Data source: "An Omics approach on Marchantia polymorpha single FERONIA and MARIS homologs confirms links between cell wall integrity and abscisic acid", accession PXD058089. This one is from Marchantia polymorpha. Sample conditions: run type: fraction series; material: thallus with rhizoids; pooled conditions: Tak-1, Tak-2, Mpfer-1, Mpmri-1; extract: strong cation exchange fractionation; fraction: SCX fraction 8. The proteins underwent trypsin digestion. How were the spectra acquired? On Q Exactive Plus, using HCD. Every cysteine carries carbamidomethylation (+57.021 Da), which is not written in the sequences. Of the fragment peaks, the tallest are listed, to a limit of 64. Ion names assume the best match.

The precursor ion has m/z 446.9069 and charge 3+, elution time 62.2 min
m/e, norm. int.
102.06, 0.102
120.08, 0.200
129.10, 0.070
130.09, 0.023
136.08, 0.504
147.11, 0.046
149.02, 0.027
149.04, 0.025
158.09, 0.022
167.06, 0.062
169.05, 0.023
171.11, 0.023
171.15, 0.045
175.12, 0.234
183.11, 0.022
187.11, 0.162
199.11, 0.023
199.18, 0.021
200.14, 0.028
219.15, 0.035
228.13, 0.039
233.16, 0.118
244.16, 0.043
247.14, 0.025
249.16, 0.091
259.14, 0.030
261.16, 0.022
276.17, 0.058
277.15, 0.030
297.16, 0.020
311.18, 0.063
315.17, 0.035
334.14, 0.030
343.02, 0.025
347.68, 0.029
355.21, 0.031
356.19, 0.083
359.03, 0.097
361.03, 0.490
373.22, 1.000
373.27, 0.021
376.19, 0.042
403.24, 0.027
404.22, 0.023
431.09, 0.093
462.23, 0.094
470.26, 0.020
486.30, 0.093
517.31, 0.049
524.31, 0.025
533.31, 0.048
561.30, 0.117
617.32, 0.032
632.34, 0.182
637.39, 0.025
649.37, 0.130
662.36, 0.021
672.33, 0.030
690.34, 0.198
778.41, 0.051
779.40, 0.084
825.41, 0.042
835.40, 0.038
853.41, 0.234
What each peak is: y1 = 175.12; y2 = 276.17; y3 = 373.22; y3²⁺ = 187.11; y4 = 486.30; y5 = 649.37; y6 = 778.41; b3 = 315.17; b4 = 462.23; b5 = 561.30; b6 = 690.34; b7 = 853.41; y1-NH3 = 158.09; y2-NH3 = 259.14; y3-H2O = 355.21; y3-NH3 = 356.19; y5-NH3 = 632.34; b3-H2O = 297.16; b6-H2O = 672.33; b7-H2O = 835.40; a5 = 533.31; a7 = 825.41; PT-CO internal = 171.11; PT internal = 199.11; FV-CO internal = 219.15; FV internal = 247.14; YI-CO internal = 249.16; YI internal = 277.15; GEF internal = 334.14; EFV internal = 376.19; imm. E = 102.06; imm. F = 120.08; imm. Y = 136.08
Assignment: KGEFVEYIPTR
P(correct): 99%
Also possible: none in contention
Monoisotopic mass: 1337.6980 Da | Cleavages seen: 8 of 10 | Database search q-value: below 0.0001 | Measured neutral mass: 1337.699 Da